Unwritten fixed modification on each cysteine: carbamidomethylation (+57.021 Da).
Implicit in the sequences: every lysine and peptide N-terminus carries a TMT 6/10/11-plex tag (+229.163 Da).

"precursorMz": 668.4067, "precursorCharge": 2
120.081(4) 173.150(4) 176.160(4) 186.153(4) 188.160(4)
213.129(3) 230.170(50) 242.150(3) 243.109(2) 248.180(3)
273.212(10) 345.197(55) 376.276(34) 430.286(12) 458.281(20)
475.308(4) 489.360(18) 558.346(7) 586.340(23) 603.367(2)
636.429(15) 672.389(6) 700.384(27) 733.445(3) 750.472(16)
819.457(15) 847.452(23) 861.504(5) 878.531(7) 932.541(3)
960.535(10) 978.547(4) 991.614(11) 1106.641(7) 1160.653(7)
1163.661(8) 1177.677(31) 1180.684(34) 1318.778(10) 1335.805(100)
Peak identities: y1 at 376.276; y2 at 489.360; y3 at 636.429; y4 at 750.472; y5 at 878.531; y6 at 991.614; b1 at 345.197; b2 at 458.281; b3 at 586.340; b4 at 700.384; b5 at 847.452; b6 at 960.535; y4-NH3 at 733.445; y5-NH3 at 861.504; a2 at 430.286; a3 at 558.346; a4 at 672.389; a5 at 819.457; a6 at 932.541; precursor at 1335.805; internal LQ at 242.150; internal QN at 243.109; imm. F at 120.081; tag ion at 230.170
Rank 1: DLQNFLK (99%)
Mods: only the fixed ones
Molecular formula: C56[13C]8H104N12[15N]2O16
Intensity explained: 77%
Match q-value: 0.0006
Source protein: Protein S100-A9 (S100A9, P06702)
Protein positions: 44-50
Order not fixed by the main ion series: none

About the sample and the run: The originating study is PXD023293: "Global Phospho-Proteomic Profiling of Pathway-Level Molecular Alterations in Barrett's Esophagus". The sample is from Homo sapiens. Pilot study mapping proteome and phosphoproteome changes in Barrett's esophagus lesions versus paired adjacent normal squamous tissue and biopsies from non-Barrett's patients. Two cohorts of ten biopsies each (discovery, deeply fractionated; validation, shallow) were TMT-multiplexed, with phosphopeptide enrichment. Conditions of this sample: material: esophageal biopsy; multiplexed: Barrett's esophagus, paired adjacent normal and non-Barrett's control biopsies. Proteolytic enzyme: trypsin. The spectra were recorded on Q Exactive HF-X. Where isotope peaks gave a fragment's charge, it was converted to its singly charged m/z.